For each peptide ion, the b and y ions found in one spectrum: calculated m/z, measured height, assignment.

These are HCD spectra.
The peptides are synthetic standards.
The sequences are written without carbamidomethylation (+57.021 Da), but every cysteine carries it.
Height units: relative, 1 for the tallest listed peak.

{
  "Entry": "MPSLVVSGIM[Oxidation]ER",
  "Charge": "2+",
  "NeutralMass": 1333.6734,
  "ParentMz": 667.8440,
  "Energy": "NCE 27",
  "msms": [[175.119,0.06,"y1"],[229.101,0.23,"b2"],[316.133,0.17,"b3"],[429.217,0.23,"b4"],[451.197,0.04,"y3"],[510.281,0.08,"y9(2+)"],[528.285,0.39,"b5"],[564.281,0.05,"y4"],[602.324,0.51,"y11(2+)"],[621.302,0.31,"y5"],[627.353,0.15,"b6"],[708.334,0.72,"y6"],[714.385,0.04,"b7"],[807.403,1.00,"y7"],[906.471,0.55,"y8"],[1019.555,0.18,"y9"],[1106.587,0.36,"y10"],[1203.640,0.09,"y11"]]
}

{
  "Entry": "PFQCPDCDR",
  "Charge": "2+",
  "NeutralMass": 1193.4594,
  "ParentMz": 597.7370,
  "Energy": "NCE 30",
  "msms": [[175.119,0.15,"y1"],[245.128,0.43,"b2"],[290.146,0.02,"y2"],[331.632,0.09,"y5(2+)"],[373.187,0.34,"b3"],[411.647,0.04,"y6(2+)"],[450.177,0.25,"y3"],[475.676,0.06,"y7(2+)"],[533.218,0.12,"b4"],[549.211,0.06,"y8(2+)"],[565.203,0.06,"y4"],[662.256,1.00,"y5"],[745.297,0.02,"b6"],[822.287,0.82,"y6"],[950.345,0.66,"y7"],[1020.355,0.02,"b8"],[1097.414,0.39,"y8"]]
}

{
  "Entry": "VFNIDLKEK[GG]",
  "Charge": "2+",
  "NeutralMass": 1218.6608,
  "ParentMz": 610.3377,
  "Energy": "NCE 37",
  "msms": [[247.144,0.63,"b2"],[261.156,0.05,"y1"],[361.187,0.25,"b3"],[518.293,0.84,"y3"],[631.377,0.61,"y4"],[746.404,1.00,"y5"],[859.488,0.56,"y6"],[973.531,0.69,"y7"],[1120.600,0.12,"y8"]]
}

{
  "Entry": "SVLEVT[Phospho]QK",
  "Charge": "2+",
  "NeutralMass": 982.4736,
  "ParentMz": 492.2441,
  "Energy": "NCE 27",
  "msms": [[147.113,0.04,"y1"],[187.108,0.49,"b2"],[275.171,0.05,"y2"],[300.192,0.09,"b3"],[399.194,0.19,"y6(2+)"],[429.234,0.04,"b4"],[448.728,0.01,"y7(2+)"],[456.185,0.05,"y3"],[555.254,0.16,"y4"],[684.296,0.24,"y5"],[797.380,1.00,"y6"]]
}

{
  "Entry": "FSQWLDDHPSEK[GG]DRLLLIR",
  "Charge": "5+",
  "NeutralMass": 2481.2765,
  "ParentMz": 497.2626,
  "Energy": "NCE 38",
  "msms": [[175.119,0.17,"y1"],[235.108,0.03,"b2"],[288.203,0.05,"y2"],[363.166,0.05,"b3"],[392.282,0.07,"y6(2+)"],[401.287,0.06,"y3"],[449.795,0.02,"y7(2+)"],[485.288,0.05,"y11(3+)"],[514.371,0.04,"y4"],[530.974,0.02,"y12(3+)"],[549.246,0.04,"b4"],[569.316,0.02,"y13(3+)"],[570.864,0.06,"y8(2+)"],[607.659,0.06,"y14(3+)"],[627.455,0.04,"y5"],[635.385,0.03,"y9(2+)"],[645.353,0.03,"y15(3+)"],[678.902,0.15,"y10(2+)"],[727.428,1.00,"y11(2+)"],[783.556,0.02,"y6"],[795.957,0.04,"y12(2+)"],[853.471,0.02,"y13(2+)"],[910.984,0.03,"y14(2+)"]]
}

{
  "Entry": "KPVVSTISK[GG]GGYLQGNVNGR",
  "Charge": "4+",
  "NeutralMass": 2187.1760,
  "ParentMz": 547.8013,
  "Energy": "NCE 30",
  "msms": [[175.119,0.05,"y1"],[226.155,0.05,"b2"],[232.140,0.09,"y2"],[325.223,0.06,"b3"],[346.183,0.40,"y3"],[372.691,0.03,"y7(2+)"],[406.747,0.03,"b8(2+)"],[424.292,0.14,"b4"],[445.252,0.26,"y4"],[511.324,0.05,"b5"],[539.275,0.03,"y10(2+)"],[559.295,0.20,"y5"],[584.838,0.03,"b11(2+)"],[612.372,0.52,"b6"],[616.316,1.00,"y6"],[666.370,0.28,"b12(2+)"],[688.855,0.04,"y12(2+)"],[722.912,0.19,"b13(2+)"],[725.456,0.28,"b7"],[732.371,0.12,"y13(2+)"],[744.375,0.26,"y7"],[812.488,0.07,"b8"],[815.452,0.04,"b15(2+)"],[857.459,0.07,"y8"],[1054.625,0.03,"b9"],[1134.565,0.08,"y11"]]
}

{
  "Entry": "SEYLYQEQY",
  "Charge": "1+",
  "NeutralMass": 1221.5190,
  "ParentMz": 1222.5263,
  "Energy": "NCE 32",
  "msms": [[182.081,0.14,"y1"],[217.082,0.24,"b2"],[310.140,0.18,"y2"],[380.145,1.00,"b3"],[493.229,0.83,"b4"],[567.241,0.14,"y4"],[656.293,0.19,"b5"],[784.351,0.19,"b6"]]
}

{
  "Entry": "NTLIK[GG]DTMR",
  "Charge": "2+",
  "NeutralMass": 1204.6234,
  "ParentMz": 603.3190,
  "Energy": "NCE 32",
  "msms": [[175.119,0.05,"y1"],[216.098,0.45,"b2"],[329.182,0.24,"b3"],[439.232,0.07,"y6(2+)"],[442.266,0.03,"b4"],[495.774,0.05,"y7(2+)"],[546.297,0.05,"y8(2+)"],[764.372,0.70,"y5"],[877.456,1.00,"y6"],[990.540,0.16,"y7"]]
}

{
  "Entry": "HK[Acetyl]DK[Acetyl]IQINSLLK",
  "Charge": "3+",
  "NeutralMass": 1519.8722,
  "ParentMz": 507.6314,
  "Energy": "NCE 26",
  "msms": [[147.113,0.08,"y1"],[260.197,0.06,"y2"],[297.156,0.43,"b4(2+)"],[308.172,0.05,"b2"],[344.224,0.02,"y6(2+)"],[353.698,0.12,"b5(2+)"],[373.281,0.03,"y3"],[408.253,0.03,"y7(2+)"],[417.727,0.10,"b6(2+)"],[423.199,0.02,"b3"],[460.313,0.07,"y4"],[474.269,0.03,"b7(2+)"],[574.356,0.41,"y5"],[574.807,0.04,"b9(2+)"],[593.304,1.00,"b4"],[687.440,0.59,"y6"],[706.388,0.40,"b5"],[815.499,0.56,"y7"],[834.447,0.17,"b6"],[928.583,0.04,"y8"]]
}

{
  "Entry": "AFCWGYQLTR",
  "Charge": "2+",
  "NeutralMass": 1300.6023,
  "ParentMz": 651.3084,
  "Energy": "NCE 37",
  "msms": [[175.119,0.14,"y1"],[219.113,0.14,"b2"],[276.167,0.09,"y2"],[379.143,0.12,"b3"],[389.251,0.09,"y3"],[462.240,0.02,"y7(2+)"],[517.309,0.14,"y4"],[680.373,0.17,"y5"],[737.394,1.00,"y6"],[923.473,0.72,"y7"],[1083.504,0.43,"y8"]]
}

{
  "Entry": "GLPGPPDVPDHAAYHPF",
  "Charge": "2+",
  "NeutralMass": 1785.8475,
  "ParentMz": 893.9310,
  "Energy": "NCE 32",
  "msms": [[166.086,0.01,"y1"],[171.113,0.02,"b2"],[263.139,1.00,"y2"],[268.166,0.04,"b3"],[325.187,0.08,"b4"],[400.198,0.15,"y3"],[422.240,0.06,"b5"],[527.741,0.05,"y9(2+)"],[577.275,0.02,"y10(2+)"],[634.298,0.07,"y5"],[683.315,0.08,"y12(2+)"],[694.336,0.02,"b14(2+)"],[705.336,0.04,"y6"],[731.841,0.58,"y13(2+)"],[733.388,0.09,"b8"],[760.352,0.10,"y14(2+)"],[762.865,0.12,"b15(2+)"],[808.878,0.37,"y15(2+)"],[842.394,0.13,"y7"],[945.468,0.02,"b10"],[957.421,0.03,"y8"],[1054.474,0.40,"y9"],[1082.526,0.02,"b11"],[1153.542,0.14,"y10"],[1224.601,0.03,"b13"],[1268.569,0.05,"y11"],[1365.622,0.21,"y12"],[1387.664,0.09,"b14"],[1462.675,0.11,"y13"],[1519.696,0.10,"y14"],[1524.723,0.10,"b15"]]
}

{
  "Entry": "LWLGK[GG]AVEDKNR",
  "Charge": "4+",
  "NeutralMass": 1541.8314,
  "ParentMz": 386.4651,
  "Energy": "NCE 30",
  "msms": [[175.119,0.19,"y1"],[209.132,0.09,"y3(2+)"],[266.646,0.27,"y4(2+)"],[289.162,0.20,"y2"],[300.171,0.54,"b2"],[331.167,0.06,"y5(2+)"],[358.528,0.20,"y8(3+)"],[380.701,0.17,"y6(2+)"],[413.255,0.14,"b3"],[415.230,0.13,"y10(3+)"],[416.220,0.53,"y7(2+)"],[417.257,0.35,"y3"],[470.276,0.04,"b4"],[532.284,0.40,"y4"],[537.289,1.00,"y8(2+)"],[565.799,0.64,"y9(2+)"],[622.341,0.16,"y10(2+)"],[661.326,0.73,"y5"],[715.381,0.04,"y11(2+)"],[760.395,0.45,"y6"],[831.432,0.71,"y7"]]
}

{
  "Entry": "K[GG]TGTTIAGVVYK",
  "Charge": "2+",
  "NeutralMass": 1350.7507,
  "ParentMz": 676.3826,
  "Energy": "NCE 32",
  "msms": [[147.113,0.28,"y1"],[310.176,0.57,"y2"],[344.193,0.24,"b2"],[401.214,0.05,"b3"],[409.245,0.29,"y3"],[422.730,0.04,"b8(2+)"],[502.262,0.07,"b4"],[508.313,0.06,"y4"],[565.334,0.25,"y5"],[603.310,0.03,"b5"],[636.372,0.32,"y6"],[716.394,0.07,"b6"],[749.456,0.15,"y7"],[787.431,0.06,"b7"],[844.452,0.20,"b8"],[850.503,0.26,"y8"],[943.521,0.20,"b9"],[951.551,0.14,"y9"],[1008.572,1.00,"y10"],[1042.589,0.12,"b10"],[1109.620,0.42,"y11"],[1205.652,0.04,"b11"]]
}

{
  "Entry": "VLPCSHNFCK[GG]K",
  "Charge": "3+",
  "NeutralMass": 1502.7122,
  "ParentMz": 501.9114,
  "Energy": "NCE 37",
  "msms": [[147.113,1.00,"y1"],[213.160,0.55,"b2"],[389.251,0.59,"y2"],[474.229,0.25,"y6(2+)"],[517.745,0.32,"y7(2+)"],[549.281,0.41,"y3"],[597.761,0.63,"y8(2+)"],[646.287,0.84,"y9(2+)"],[696.350,0.53,"y4"],[810.393,0.63,"y5"],[947.452,0.39,"y6"],[1034.484,0.53,"y7"],[1194.514,0.27,"y8"]]
}